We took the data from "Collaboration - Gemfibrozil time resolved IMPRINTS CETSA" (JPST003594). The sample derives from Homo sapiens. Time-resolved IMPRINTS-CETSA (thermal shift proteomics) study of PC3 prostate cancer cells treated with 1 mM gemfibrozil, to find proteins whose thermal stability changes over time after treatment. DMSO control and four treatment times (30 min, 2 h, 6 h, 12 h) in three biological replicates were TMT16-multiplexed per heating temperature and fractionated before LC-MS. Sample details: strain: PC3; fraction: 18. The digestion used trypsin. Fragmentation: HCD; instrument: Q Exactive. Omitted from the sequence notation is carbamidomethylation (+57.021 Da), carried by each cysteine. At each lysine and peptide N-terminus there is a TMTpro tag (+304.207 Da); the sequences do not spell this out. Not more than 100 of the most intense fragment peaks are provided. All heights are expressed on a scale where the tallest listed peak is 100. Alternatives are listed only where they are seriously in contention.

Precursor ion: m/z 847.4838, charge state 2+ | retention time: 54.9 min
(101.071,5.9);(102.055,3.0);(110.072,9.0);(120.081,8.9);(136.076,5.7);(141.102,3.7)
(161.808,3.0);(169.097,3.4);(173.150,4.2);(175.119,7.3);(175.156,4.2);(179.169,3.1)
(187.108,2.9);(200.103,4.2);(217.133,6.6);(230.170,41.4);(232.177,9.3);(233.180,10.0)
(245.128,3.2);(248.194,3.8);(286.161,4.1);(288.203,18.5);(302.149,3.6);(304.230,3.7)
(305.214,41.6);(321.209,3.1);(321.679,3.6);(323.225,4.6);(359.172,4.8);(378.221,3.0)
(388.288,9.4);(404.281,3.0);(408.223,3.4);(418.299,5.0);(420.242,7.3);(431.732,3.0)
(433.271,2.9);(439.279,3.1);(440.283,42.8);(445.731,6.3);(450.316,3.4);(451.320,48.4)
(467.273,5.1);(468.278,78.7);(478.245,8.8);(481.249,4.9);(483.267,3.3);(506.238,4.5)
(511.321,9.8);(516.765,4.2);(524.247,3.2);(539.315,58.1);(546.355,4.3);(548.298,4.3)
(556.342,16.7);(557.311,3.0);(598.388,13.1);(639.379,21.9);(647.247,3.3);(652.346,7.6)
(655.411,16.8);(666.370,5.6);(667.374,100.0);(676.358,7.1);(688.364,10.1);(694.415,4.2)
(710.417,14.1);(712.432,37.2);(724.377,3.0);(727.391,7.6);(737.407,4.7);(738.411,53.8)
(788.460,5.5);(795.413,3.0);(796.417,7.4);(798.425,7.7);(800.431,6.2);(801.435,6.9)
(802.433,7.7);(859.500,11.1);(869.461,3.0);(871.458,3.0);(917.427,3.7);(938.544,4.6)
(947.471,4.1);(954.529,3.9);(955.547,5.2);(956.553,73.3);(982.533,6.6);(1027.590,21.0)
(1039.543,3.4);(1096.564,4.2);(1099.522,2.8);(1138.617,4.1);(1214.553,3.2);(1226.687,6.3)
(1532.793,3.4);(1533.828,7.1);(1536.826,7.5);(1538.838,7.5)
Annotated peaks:
b3	667.374
b1	468.278
y6	956.553
b2	539.315
b4	738.411
y1	451.320
a1	440.283
intact tag	305.214
y4	712.432
a3	639.379
y7	1027.590
y3	655.411
a4	710.417
y2	598.388
y5	859.500
a2	511.321
imm(F)	120.081
int. PF-CO	217.133
b6	982.533
y9	1226.687
imm(Q)	101.071
imm(Y)	136.076
int. PFGG	359.172
int. PFGGF	506.238
int. AQ	200.103
y8-NH3	1138.617
int. AP-CO	141.102
int. PFG	302.149
int. AP	169.097
int. PF	245.128
Putative peptide: YAQAPFGGFK
Estimated confidence: secure
Modified residues: only the fixed ones; Chemical formula: C69[13C]14H122N14[15N]4O19; Mass error: +2.7 ppm; Bonds covered: 9 of 9; From protein: Retinaldehyde dehydrogenase 3 (ALDH1A3, P47895); Residues: 472-481; Species: Homo sapiens; Observed mass: 1692.953 Da; Peptide ends: one end was not made by the enzyme; Order taken from the database: none